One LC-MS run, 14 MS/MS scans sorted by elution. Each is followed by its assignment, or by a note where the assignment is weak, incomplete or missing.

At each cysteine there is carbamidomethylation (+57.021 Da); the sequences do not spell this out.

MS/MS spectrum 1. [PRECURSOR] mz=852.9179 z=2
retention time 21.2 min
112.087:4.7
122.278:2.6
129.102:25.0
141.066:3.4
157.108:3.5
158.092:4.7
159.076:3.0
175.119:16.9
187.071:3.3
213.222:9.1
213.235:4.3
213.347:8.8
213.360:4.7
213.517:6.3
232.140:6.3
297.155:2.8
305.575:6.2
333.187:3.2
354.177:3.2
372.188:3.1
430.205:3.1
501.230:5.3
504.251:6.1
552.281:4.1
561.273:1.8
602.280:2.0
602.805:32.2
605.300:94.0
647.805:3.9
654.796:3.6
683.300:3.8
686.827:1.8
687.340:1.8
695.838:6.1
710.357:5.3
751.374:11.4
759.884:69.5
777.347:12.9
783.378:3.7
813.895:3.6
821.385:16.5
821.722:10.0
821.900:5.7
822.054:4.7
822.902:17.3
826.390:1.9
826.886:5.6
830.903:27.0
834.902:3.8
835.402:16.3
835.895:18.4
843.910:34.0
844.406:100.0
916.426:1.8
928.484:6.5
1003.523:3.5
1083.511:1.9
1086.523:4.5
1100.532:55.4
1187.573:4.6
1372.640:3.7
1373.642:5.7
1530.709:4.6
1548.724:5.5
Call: GEKGETGLRGDTGNTGR (99%)
Formula: C66H113N25O28; Share of listed intensity explained: 69%; Backbone bonds with an ion: 11 of 16
Fragment annotation: y1 175.12 | y2 232.14 | y3 333.19 | y5 504.25 | y6 605.30 | y8 777.35 | y11++ 552.28 | y12++ 602.81 | y14++ 695.84 | y15++ 759.88 | b2 187.07 | b4 372.19 | b5 501.23 | b6 602.28 | b9 928.48 | b11 1100.53 | b14 1372.64 | b14++ 686.83 | b16 1530.71 | y1-H2O 157.11 | y1-NH3 158.09 | y4-NH3 430.21 | y9-NH3 916.43 | y11-NH3 1086.52 | y12-NH3 1187.57 | y14-NH3 1373.64 | y15-NH3++ 751.37 | b3-H2O 297.16 | b4-H2O 354.18 | b11-NH3 1083.51 | a2 159.08 | prec-H2O++ 843.91 | prec-NH3++ 844.41 | immonium R-NH3 112.09

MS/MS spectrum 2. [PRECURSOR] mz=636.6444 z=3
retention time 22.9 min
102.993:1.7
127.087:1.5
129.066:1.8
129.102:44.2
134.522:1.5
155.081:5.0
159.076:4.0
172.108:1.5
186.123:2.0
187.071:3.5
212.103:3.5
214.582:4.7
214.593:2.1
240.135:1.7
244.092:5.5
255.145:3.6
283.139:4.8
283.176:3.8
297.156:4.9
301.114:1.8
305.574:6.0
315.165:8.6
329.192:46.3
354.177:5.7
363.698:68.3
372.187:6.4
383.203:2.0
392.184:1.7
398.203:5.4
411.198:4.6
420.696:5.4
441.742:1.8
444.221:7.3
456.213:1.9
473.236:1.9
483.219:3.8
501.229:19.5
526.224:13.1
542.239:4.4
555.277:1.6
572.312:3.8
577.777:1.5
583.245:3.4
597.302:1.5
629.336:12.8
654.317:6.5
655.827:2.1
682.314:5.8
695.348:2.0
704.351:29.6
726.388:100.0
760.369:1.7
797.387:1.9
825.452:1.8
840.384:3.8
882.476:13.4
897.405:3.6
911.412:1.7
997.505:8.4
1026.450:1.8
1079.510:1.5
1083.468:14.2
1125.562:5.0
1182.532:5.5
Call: GEKGEPGGAGADGVPGKDGPR (99%)
Formula: C78H126N26O30; Share of listed intensity explained: 81%; Backbone bonds with an ion: 15 of 20
Fragment annotation: y3 329.19 | y4 444.22 | y5 572.31 | y6 629.34 | y7 726.39 | y7++ 363.70 | y8 825.45 | y9 882.48 | y9++ 441.74 | y10 997.51 | y12 1125.56 | y15++ 655.83 | y16++ 704.35 | y18++ 797.39 | b2 187.07 | b3 315.17 | b4 372.19 | b5 501.23 | b9++ 392.18 | b10 840.38 | b10++ 420.70 | b11 911.41 | b11++ 456.21 | b12 1026.45 | b13 1083.47 | b13++ 542.24 | b14 1182.53 | y2-NH3 255.15 | y16-H2O++ 695.35 | b3-H2O 297.16 | b4-H2O 354.18 | b5-H2O 483.22 | a2 159.08 | a5 473.24 | internal-PG-CO 127.09 | internal-GA 129.07 | internal-PG 155.08 | internal-KG 186.12 | internal-PGG 212.10 | internal-GAD 244.09 | internal-PGGA 283.14 | internal-PGK 283.18 | internal-GADG 301.11 | internal-PGKD 398.20 | internal-PGGAGA 411.20

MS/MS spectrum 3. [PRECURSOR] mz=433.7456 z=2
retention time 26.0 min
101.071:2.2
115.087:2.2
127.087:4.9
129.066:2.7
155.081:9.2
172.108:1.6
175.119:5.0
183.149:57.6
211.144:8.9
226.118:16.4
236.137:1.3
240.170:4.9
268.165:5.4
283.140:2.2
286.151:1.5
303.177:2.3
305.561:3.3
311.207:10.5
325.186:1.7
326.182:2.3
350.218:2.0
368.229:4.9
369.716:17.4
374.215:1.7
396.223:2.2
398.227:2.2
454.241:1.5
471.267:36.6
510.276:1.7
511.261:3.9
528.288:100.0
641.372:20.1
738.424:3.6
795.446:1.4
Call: PGALGGAPAR (99%)
Formula: C37H63N13O11; Share of listed intensity explained: 62%; Backbone bonds with an ion: 5 of 9
Fragment annotation: y1 175.12 | y5 471.27 | y5++ 236.14 | y6 528.29 | y7 641.37 | b2 155.08 | b3 226.12 | b5 396.22 | y3-NH3 326.18 | y5-NH3 454.24 | y6-NH3 511.26 | a2 127.09 | a5 368.23 | internal-GA-CO 101.07 | internal-GA 129.07 | internal-GGAP 283.14

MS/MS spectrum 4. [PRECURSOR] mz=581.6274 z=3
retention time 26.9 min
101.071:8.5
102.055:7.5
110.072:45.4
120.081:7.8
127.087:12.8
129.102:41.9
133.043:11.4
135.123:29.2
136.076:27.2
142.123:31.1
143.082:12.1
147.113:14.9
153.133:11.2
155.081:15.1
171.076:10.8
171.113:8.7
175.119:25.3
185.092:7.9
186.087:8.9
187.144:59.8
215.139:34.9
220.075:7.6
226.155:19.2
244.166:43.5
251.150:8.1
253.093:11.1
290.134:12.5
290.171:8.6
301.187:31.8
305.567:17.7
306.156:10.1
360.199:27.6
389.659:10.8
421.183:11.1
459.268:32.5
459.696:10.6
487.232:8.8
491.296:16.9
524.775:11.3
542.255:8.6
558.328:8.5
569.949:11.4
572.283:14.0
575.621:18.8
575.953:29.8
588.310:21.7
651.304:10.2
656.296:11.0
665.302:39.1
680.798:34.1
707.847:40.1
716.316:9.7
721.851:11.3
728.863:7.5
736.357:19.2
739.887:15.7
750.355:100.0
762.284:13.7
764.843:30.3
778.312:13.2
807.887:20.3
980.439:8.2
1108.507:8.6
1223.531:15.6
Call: CSGERGDRGPIGSIGPK (90%)
Formula: C70H119N25O25S; Share of listed intensity explained: 36%; Backbone bonds with an ion: 7 of 16
Fragment annotation: y1 147.11 | y2 244.17 | y3 301.19 | y6 558.33 | y10++ 491.30 | b7 762.28 | b8++ 459.70 | b13++ 665.30 | b14++ 721.85 | b15++ 750.36 | y1-H2O 129.10 | y2-H2O 226.16 | y15-NH3++ 739.89 | b13-H2O++ 656.30 | a1 133.04 | a2 220.08 | prec-H2O+++ 575.62 | prec-NH3+++ 575.95 | immonium E 102.06

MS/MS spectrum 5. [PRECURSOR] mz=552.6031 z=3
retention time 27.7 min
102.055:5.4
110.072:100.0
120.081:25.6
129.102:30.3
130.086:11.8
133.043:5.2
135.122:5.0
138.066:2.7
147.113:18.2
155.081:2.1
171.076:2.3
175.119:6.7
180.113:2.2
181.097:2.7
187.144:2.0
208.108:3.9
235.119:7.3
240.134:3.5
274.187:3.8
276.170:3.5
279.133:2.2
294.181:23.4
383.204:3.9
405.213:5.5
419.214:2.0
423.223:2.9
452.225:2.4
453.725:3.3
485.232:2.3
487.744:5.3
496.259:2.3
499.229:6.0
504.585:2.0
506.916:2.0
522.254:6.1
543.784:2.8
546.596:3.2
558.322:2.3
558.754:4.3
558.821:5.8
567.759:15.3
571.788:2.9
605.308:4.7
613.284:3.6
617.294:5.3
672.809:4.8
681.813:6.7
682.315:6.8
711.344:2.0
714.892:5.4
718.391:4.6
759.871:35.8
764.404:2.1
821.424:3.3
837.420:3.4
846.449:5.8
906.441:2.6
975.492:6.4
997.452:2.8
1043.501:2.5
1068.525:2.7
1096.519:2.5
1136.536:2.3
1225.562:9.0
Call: HPERPGASAACVEFK (99%)
Formula: C71H110N22O22S; Share of listed intensity explained: 71%; Backbone bonds with an ion: 9 of 14
Fragment annotation: y1 147.11 | y2 294.18 | y3 423.22 | y11 1136.54 | y13++ 711.34 | y14++ 759.87 | y14+++ 506.92 | b2 235.12 | b9++ 452.23 | b10++ 487.74 | b11++ 567.76 | b12++ 617.29 | b13++ 681.81 | y1-H2O 129.10 | y1-NH3 130.09 | y2-H2O 276.17 | y3-H2O 405.21 | b11-H2O++ 558.75 | b13-H2O++ 672.81 | prec-H2O+++ 546.60 | internal-PG 155.08 | internal-PER 383.20 | immonium E 102.06 | immonium H 110.07 | immonium F 120.08 | immonium C(cam) 133.04 | b13++ 13C 682.32

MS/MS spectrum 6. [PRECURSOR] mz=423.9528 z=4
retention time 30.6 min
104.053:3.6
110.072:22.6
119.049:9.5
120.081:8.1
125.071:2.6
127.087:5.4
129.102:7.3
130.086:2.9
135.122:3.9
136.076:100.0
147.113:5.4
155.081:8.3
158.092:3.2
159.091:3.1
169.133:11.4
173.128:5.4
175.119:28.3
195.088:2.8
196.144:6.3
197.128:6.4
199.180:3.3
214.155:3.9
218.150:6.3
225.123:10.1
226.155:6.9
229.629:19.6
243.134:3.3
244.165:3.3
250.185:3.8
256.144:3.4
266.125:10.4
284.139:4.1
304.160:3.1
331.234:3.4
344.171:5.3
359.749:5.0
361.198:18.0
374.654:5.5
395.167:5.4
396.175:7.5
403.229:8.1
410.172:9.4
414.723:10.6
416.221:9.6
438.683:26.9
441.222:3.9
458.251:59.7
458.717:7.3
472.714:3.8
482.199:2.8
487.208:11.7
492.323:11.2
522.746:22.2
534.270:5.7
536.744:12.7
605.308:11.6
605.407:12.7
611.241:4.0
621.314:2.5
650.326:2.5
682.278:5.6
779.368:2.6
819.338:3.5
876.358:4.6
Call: AGHESEAHGPVYPWR (99%)
Formula: C76H105N23O22; Share of listed intensity explained: 64%; Backbone bonds with an ion: 12 of 14
Fragment annotation: y1 175.12 | y2 361.20 | y3 458.25 | y3++ 229.63 | y4 621.31 | b3 266.13 | b4 395.17 | b5 482.20 | b6 611.24 | b7 682.28 | b8 819.34 | b8++ 410.17 | b9 876.36 | b9++ 438.68 | b10++ 487.21 | b11++ 536.74 | y1-NH3 158.09 | y2-NH3 344.17 | y3-NH3 441.22 | internal-GP-CO 127.09 | internal-GP 155.08 | internal-PV-CO 169.13 | internal-GH 195.09 | internal-PV 197.13 | internal-PW-CO 256.14 | internal-PW 284.14 | immonium H 110.07 | immonium Y 136.08 | immonium W 159.09

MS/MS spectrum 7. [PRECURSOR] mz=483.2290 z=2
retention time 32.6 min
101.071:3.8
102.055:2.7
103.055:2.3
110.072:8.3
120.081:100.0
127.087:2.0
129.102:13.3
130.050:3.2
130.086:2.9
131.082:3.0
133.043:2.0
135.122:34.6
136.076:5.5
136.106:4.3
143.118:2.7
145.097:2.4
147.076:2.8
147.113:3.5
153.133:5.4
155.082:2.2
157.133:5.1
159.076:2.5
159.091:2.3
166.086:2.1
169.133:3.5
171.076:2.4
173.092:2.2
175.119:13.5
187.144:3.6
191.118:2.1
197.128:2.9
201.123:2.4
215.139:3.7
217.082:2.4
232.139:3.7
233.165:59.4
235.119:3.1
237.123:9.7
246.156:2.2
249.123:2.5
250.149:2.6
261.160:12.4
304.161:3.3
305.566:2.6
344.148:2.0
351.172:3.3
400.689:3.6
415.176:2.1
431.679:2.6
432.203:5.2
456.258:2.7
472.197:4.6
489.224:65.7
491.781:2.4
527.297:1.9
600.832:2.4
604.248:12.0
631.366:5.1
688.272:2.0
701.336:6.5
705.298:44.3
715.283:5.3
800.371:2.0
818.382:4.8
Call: FLTDGPCR (99%)
Formula: C41H64N12O13S; Share of listed intensity explained: 65%; Backbone bonds with an ion: 6 of 7
Fragment annotation: y1 175.12 | y3 432.20 | y4 489.22 | y5 604.25 | y6 705.30 | y7 818.38 | b2 261.16 | y3-NH3 415.18 | y4-NH3 472.20 | y6-NH3 688.27 | y6-H2O++ 344.15 | y7-H2O 800.37 | y7-H2O++ 400.69 | a2 233.17 | internal-GP-CO 127.09 | internal-GP 155.08 | internal-LT-CO 187.14 | internal-LT-H2O 197.13 | internal-LT 215.14 | internal-TD 217.08 | immonium F 120.08 | immonium C(cam) 133.04

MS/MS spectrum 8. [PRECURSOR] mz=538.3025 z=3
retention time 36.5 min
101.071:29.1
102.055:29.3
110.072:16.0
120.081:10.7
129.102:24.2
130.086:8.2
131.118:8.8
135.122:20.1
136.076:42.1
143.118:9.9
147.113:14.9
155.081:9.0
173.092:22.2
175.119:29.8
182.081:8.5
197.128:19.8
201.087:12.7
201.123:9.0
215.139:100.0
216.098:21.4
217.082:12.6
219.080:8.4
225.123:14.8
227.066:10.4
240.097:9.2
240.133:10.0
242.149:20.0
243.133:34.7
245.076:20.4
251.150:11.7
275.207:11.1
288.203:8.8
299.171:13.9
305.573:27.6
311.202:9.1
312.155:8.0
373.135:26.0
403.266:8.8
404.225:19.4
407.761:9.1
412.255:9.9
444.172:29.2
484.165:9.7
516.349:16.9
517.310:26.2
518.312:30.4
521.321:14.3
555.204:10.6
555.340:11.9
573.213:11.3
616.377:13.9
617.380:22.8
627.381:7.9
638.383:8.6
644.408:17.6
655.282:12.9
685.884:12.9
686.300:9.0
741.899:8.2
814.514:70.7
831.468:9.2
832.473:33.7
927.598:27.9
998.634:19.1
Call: IEDEQAIGIQLQKK (99%)
Formula: C70H121N19O24; Share of listed intensity explained: 49%; Backbone bonds with an ion: 9 of 13
Fragment annotation: y1 147.11 | y2 275.21 | y3 403.27 | y4 516.35 | y5 644.41 | y7 814.51 | y7++ 407.76 | y8 927.60 | y9 998.63 | y12++ 685.88 | b2 243.13 | b6 686.30 | y1-H2O 129.10 | y1-NH3 130.09 | y5-NH3 627.38 | y10-NH3++ 555.34 | y13-NH3++ 741.90 | b2-H2O 225.12 | a2 215.14 | internal-AIG 242.15 | internal-GIQ 299.17 | internal-DEQ 373.14 | internal-IGIQ 412.26 | internal-DEQA 444.17 | immonium Q 101.07 | immonium E 102.06

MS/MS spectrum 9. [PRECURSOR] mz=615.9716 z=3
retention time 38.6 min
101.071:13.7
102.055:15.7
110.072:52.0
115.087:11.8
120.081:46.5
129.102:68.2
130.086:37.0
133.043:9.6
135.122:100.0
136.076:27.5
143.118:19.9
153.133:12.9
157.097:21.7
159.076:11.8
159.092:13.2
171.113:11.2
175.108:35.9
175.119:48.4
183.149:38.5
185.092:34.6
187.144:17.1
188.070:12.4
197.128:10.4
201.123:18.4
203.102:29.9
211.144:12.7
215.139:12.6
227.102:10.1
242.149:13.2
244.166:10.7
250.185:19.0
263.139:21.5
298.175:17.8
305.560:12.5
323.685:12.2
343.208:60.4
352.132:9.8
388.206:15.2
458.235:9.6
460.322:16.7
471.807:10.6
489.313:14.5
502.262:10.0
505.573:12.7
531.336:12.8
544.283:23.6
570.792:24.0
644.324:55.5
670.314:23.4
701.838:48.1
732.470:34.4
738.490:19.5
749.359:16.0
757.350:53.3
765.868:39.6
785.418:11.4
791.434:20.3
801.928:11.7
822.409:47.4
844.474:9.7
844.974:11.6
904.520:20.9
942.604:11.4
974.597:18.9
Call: TTLQDFHLDEDRTVR (99%)
Formula: C78H124N24O28; Share of listed intensity explained: 40%; Backbone bonds with an ion: 10 of 14
Fragment annotation: y1 175.12 | y4 531.34 | y5++ 323.69 | y6++ 388.21 | y8++ 502.26 | y9++ 570.79 | y10++ 644.32 | y11++ 701.84 | y12++ 765.87 | y13++ 822.41 | b2 203.10 | y12-NH3++ 757.35 | b2-H2O 185.09 | b3-H2O 298.18 | a2 175.11 | immonium Q 101.07 | immonium E 102.06 | immonium H 110.07 | immonium F 120.08

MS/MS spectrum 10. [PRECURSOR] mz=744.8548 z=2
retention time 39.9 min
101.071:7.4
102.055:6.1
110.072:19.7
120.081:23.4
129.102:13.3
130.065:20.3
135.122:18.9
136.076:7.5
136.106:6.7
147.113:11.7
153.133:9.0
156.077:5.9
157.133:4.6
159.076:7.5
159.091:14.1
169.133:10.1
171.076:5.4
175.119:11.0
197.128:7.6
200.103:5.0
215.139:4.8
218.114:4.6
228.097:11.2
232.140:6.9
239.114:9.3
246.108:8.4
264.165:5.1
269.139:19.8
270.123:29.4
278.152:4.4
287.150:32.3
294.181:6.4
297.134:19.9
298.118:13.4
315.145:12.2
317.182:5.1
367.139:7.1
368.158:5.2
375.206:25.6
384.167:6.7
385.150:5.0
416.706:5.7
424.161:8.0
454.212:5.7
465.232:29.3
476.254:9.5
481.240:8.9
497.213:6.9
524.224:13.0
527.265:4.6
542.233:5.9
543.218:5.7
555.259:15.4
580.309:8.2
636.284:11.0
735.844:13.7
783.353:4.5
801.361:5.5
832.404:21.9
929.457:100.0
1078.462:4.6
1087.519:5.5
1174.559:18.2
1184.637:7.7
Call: QWSGTPPVCTPMK (99%)
Formula: C65H101N17O19S2; Share of listed intensity explained: 60%; Backbone bonds with an ion: 9 of 12
Fragment annotation: y1 147.11 | y2 278.15 | y3 375.21 | y4 476.25 | y5 636.28 | y7 832.40 | y7++ 416.71 | y8 929.46 | y8++ 465.23 | y10 1087.52 | y11 1174.56 | b2 315.15 | y1-H2O 129.10 | b2-H2O 297.13 | b2-NH3 298.12 | b3-H2O 384.17 | b3-NH3 385.15 | b5-H2O 542.23 | b5-NH3 543.22 | a1 101.07 | a2 287.15 | prec-H2O++ 735.84 | internal-GT 159.08 | internal-PV-CO 169.13 | internal-PV 197.13 | internal-SGT-H2O 228.10 | internal-SGT 246.11 | internal-PPV 294.18 | internal-PPVC 454.21 | internal-PPVCT 555.26 | immonium W 159.09

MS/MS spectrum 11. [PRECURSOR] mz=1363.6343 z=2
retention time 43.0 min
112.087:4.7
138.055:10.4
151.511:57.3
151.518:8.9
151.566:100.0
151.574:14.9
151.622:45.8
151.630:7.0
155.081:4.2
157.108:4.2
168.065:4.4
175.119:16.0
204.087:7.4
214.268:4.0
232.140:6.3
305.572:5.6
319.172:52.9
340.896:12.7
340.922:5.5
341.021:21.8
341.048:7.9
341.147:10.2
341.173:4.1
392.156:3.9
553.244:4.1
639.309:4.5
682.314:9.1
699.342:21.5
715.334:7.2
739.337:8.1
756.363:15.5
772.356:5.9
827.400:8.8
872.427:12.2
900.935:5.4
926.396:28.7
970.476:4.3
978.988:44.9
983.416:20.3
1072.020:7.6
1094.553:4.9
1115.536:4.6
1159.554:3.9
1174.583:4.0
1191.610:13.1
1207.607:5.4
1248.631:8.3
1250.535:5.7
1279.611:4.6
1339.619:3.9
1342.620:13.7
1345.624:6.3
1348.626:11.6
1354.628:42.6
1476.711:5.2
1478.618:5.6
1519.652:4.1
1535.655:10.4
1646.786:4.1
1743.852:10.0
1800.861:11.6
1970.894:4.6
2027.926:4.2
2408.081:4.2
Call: [-17.0265]-QGPSGSSGERGPP[+15.9949]GPMGPPGLAGPPGESGR (75%) / [-17.0265]-QGPSGSSGERGPPGPM[+15.9949]GPPGLAGPPGESGR (25%)
Same sequence; the site is what is uncertain.
Fragment annotation for the leading candidate: y1 175.12 | y2 232.14 | y3 319.17 | y7 699.34 | y8 756.36 | y9 827.40 | y12 1094.55 | y13 1191.61 | y14 1248.63 | y16 1476.71 | y18 1646.79 | y19 1743.85 | y19++ 872.43 | y20 1800.86 | y20++ 900.94 | y21++ 978.99 | y23++ 1072.02 | y24++ 1115.54 | y28++ 1279.61 | b10 926.40 | b11 983.42 | b14 1250.54 | b16 1478.62 | b17 1535.66 | b22 1970.89 | b23 2027.93 | b27 2408.08 | y1-H2O 157.11 | y7-NH3 682.31 | y8-NH3 739.34 | y13-NH3 1174.58 | y21-NH3++ 970.48 | b5-H2O 392.16 | prec-H2O++ 1354.63 | internal-GP 155.08 | internal-PP[+15.9949]GPMG 553.24 | immonium R-NH3 112.09

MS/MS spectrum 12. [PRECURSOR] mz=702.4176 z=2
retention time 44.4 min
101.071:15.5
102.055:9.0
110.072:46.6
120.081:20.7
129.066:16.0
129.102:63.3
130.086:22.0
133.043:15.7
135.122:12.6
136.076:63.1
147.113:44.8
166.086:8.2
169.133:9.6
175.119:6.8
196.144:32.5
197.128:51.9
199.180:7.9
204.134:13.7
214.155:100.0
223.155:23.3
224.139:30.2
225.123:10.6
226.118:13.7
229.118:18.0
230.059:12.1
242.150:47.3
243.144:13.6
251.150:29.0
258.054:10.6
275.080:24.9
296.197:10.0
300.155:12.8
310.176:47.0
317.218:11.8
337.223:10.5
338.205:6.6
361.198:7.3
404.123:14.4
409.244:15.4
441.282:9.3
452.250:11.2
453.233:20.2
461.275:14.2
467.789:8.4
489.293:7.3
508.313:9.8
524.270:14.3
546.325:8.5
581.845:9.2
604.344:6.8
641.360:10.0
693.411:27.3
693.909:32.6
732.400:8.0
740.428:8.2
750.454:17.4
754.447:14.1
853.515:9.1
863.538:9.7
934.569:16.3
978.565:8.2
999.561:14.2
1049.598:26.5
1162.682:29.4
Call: QIIDAINKVVYK (99%)
Formula: C65H110N16O18; Share of listed intensity explained: 61%; Backbone bonds with an ion: 9 of 11
Fragment annotation: y1 147.11 | y2 310.18 | y3 409.24 | y4 508.31 | y6 750.45 | y7 863.54 | y8 934.57 | y8++ 467.79 | y9 1049.60 | y10 1162.68 | y10++ 581.85 | b2 242.15 | y1-H2O 129.10 | y1-NH3 130.09 | b2-H2O 224.14 | b2-NH3 225.12 | b3-H2O 337.22 | b3-NH3 338.21 | b4-H2O 452.25 | b4-NH3 453.23 | b5-NH3 524.27 | b9-NH3 978.57 | b9-H2O++ 489.29 | a1 101.07 | a2 214.16 | prec-H2O++ 693.41 | prec-NH3++ 693.91 | internal-ID 229.12 | internal-NK 243.14 | internal-IDA 300.16 | internal-NKVV 441.28 | immonium Y 136.08

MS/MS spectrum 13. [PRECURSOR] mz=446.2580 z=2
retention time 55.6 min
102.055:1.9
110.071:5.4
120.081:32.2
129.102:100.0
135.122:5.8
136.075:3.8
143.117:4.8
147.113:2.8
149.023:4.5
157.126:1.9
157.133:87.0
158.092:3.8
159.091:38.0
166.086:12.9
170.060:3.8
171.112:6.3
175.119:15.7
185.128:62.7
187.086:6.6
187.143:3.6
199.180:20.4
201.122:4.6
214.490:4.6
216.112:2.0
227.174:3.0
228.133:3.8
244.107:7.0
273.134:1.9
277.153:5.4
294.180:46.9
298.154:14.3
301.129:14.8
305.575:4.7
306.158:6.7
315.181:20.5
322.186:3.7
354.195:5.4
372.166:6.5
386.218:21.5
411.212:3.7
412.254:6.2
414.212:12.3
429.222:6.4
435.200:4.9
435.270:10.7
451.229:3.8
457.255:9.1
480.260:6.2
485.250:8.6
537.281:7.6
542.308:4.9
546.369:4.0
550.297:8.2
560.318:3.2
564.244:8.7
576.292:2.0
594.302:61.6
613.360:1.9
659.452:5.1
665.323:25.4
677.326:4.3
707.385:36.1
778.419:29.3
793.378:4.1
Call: IAIHYFK (99%)
Formula: C45H66N10O9; Share of listed intensity explained: 61%; Backbone bonds with an ion: 6 of 6
Fragment annotation: y1 147.11 | y2 294.18 | y4 594.30 | y5 707.39 | y5++ 354.20 | y6 778.42 | b2 185.13 | b4 435.27 | y1-H2O 129.10 | y2-NH3 277.15 | y4-H2O 576.29 | a2 157.13 | internal-HY-CO 273.13 | internal-HY 301.13 | internal-AIH 322.19 | internal-IHY 414.21 | internal-AIHY 485.25 | immonium H 110.07 | immonium F 120.08 | immonium Y 136.08

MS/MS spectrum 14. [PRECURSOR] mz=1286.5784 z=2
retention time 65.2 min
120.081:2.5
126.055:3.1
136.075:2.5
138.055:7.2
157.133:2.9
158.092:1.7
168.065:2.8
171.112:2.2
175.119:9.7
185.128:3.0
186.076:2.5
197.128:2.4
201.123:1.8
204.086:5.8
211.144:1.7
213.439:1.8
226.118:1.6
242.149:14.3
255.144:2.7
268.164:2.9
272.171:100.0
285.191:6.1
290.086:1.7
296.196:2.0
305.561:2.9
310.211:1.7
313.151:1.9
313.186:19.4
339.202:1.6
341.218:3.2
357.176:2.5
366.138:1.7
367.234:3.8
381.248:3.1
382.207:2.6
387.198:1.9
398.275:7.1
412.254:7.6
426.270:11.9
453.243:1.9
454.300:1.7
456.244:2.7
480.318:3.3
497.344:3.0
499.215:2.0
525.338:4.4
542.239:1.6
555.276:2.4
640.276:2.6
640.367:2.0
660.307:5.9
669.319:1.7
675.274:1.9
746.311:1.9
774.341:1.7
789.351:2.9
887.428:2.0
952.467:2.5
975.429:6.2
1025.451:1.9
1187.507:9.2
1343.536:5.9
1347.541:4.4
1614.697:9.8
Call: ALGALVDSCAPGLCPDWESWDPR (99%)
Formula: C112H166N30O36S2; Share of listed intensity explained: 71%; Backbone bonds with an ion: 16 of 22
Fragment annotation: y1 175.12 | y2 272.17 | y3 387.20 | y5 660.31 | y6 789.35 | y7 975.43 | y9 1187.51 | y10 1347.54 | y13 1614.70 | b2 185.13 | b3 242.15 | b4 313.19 | b5 426.27 | b6 525.34 | b7 640.37 | b9 887.43 | y1-NH3 158.09 | y2-NH3 255.14 | a2 157.13 | a4 285.19 | a5 398.28 | a6 497.34 | internal-LG 171.11 | internal-APG 226.12 | internal-PGL 268.16 | internal-APGL 339.20 | internal-GALV 341.22 | internal-PGLCPD 640.28

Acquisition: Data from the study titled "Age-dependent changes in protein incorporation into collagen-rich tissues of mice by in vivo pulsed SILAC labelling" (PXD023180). Sample origin: Mus musculus. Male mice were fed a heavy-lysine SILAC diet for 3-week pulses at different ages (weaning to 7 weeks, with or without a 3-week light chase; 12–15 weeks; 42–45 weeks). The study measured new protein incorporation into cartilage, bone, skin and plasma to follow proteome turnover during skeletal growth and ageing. Sample details: treatment: pulsed SILAC heavy lysine diet. Digestion of the proteins employed trypsin. These are HCD spectra.